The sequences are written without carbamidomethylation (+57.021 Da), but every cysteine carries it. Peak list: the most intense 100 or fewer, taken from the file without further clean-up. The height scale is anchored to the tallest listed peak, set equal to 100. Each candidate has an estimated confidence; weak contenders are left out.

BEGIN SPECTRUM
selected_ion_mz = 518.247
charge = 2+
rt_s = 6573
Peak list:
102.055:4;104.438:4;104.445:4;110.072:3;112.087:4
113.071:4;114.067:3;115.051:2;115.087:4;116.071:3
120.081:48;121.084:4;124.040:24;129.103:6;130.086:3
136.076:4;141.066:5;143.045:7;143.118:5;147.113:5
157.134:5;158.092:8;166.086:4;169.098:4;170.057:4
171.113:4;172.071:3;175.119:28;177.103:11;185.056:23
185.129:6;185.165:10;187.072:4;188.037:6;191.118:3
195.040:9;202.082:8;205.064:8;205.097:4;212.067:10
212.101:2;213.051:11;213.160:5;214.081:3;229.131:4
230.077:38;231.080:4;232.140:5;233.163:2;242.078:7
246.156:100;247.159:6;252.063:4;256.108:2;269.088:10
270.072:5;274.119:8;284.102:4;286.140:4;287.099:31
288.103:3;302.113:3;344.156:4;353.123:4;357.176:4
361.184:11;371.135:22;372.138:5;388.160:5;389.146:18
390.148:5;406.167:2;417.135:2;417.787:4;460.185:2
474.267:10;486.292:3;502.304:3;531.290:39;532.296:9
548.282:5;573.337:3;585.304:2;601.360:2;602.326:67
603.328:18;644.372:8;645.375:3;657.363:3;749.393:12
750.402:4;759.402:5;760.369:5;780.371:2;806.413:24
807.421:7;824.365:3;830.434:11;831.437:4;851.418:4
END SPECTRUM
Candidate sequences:
1) DNGFAGLDAR [almost certain]
Molecular formula: C43H66N14O16; Intensity explained: 62%; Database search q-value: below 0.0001; Organism: Bordetella bronchiseptica; Order taken from the database: D1-N2
Identified fragments: 112.087 imm(R-NH3); 120.081 imm(F); 121.084 imm(F) 13C; 143.118 internal GL-CO; 158.092 y1-NH3; 171.113 internal GL; 172.071 internal NG; 175.119 y1; 177.103 internal GF-CO; 187.072 internal DA; 202.082 a2; 205.097 internal GF; 212.067 b2-H2O; 213.051 b2-NH3; 229.131 y2-NH3; 230.077 b2; 231.080 b2 13C; 246.156 y2; 247.159 y2 13C; 269.088 b3-H2O; 270.072 b3-NH3; 286.140 internal GLD; 287.099 b3; 288.103 b3 13C; 344.156 y3-NH3; 357.176 internal AGLD; 361.184 y3; 474.267 y4; 531.290 y5; 532.296 y5 13C; 585.304 y6-NH3; 602.326 y6; 603.328 y6 13C; 749.393 y7; 750.402 y7 13C; 806.413 y8; 807.421 y8 13C
Likely interfering peptide: GM(ox)ADAVLEGR, charge 2, m/z 517.75; its peaks: 205.064 b2; 232.140 y2; 573.337 y5; 644.372 y6; 759.402 y7; 830.434 y8

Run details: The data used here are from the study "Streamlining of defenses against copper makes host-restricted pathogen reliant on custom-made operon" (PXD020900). Organism of origin: Bordetella bronchiseptica. Digestion enzyme: trypsin. Instrument = Q Exactive.